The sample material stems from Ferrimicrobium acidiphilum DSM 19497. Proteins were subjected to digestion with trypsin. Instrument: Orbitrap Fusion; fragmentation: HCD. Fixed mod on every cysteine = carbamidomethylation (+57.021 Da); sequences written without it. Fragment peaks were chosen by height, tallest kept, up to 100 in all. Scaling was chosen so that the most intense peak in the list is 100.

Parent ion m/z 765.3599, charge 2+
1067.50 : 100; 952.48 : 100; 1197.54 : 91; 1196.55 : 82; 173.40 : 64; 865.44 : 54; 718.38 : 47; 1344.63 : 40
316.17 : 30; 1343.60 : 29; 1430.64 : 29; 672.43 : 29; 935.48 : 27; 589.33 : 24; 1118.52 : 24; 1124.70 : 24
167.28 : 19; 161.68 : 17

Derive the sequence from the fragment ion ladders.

The neutral mass of the precursor (m/z 765.3599, 2+) is 1528.705 Da.

Starting from water plus a proton (19.018), the y series reads from the C-terminus:
y(n) 589.33: +570.31 = an unread stretch
y(n) 718.38: +129.05 = E
y(n) 865.44: +147.06 = F
y(n) 952.48: +87.04 = S
y(n) 1067.50: +115.02 = D
y(n) 1196.55: +129.05 = E
y(n) 1343.60: +147.05 = F
y(n) 1430.64: +87.04 = S
Difference between MH+ and the last y ion: 99.07 = V

The steps fix VSFEDSFE(570.31 Da), where a mass stands for residues that they leave open.

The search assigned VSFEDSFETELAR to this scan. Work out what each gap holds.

Gap 570.31 -> TELAR (570.313)
Total: 1528.705 Da calculated, 1528.705 Da from the precursor.

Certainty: 0.99
Fragment assignments:
316.17 b3-H2O
589.33 y5
718.38 y6
865.44 y7
952.48 y8
1067.50 y9
1196.55 y10
1197.54 y10 isotope
1343.60 y11
1430.64 y12